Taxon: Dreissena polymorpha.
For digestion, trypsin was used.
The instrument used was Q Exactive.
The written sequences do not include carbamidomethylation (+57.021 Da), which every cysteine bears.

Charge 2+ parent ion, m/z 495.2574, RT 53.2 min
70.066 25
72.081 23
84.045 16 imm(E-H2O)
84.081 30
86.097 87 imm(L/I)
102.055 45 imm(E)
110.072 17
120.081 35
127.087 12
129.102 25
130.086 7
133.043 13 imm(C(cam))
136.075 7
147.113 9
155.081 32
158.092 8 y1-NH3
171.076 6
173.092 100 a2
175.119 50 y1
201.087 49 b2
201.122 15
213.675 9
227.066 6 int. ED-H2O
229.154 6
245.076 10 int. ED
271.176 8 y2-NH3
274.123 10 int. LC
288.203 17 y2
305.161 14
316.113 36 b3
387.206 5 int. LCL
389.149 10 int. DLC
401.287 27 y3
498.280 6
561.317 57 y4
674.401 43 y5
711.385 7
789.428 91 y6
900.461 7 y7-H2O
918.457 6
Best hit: AEDLCLLR
Probability: 0.99
Modified residues: only the fixed ones
Formula: C41H72N12O14S
Explained intensity: 70%
Protein match: Myosin motor domain-containing protein (DPMN_000729, A0A9D4MHX9)
Location: 724-731
Protein's organism: Dreissena polymorpha
Order not shown by the fragments: A1-E2